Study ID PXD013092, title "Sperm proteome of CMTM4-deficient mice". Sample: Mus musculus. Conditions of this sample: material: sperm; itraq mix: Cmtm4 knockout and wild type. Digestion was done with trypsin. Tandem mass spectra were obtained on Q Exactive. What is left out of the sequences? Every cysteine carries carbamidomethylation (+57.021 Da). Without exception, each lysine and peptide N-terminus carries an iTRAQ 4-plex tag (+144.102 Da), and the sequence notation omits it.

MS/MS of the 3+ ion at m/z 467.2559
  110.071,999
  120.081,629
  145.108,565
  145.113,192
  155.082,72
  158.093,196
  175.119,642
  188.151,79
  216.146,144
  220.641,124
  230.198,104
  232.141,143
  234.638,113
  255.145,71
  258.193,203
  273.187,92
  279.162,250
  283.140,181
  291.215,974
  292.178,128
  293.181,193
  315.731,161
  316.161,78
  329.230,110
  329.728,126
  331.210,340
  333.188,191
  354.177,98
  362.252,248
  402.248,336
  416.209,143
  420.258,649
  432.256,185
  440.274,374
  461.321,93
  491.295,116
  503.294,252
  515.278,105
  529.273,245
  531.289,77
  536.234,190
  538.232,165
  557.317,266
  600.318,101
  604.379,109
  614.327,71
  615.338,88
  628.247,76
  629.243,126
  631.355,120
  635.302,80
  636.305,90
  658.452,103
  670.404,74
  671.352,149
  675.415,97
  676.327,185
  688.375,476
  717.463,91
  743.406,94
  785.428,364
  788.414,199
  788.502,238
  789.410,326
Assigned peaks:
175.119	y(1) +R
333.188	y(3) +GT
432.256	y(4) +V
503.294	y(5) +A
631.355	y(6) +Q
688.375	y(7) +G
785.428	y(8) +P
232.141	b(1) +S
331.210	b(2) +V
234.638	b(3)++ +H
615.338	b(4) +F
158.093	y(1)-NH3
316.161	y(3)-NH3
614.327	y(6)-NH3
671.352	y(7)-NH3
440.274	a(3)
283.140	internal PGQ
354.177	internal PGQA
110.071	imm. H
120.081	imm. F
145.108	tag ion
ID: SVHFPGQAVGTR
ID confidence: secure, 99%
Other contenders: none in contention
Modified residues: only the fixed ones
Molecular formula: C59[13C]3H98N19[15N]O17
Calculated monoisotopic mass: 1398.7490 Da
Matched intensity: 45%
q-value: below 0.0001
Protein: Glutamine--fructose-6-phosphate aminotransferase [isomerizing] 1 (Gfpt1, P47856)
Residues: 191-202
Precursor neutral mass: 1398.746 Da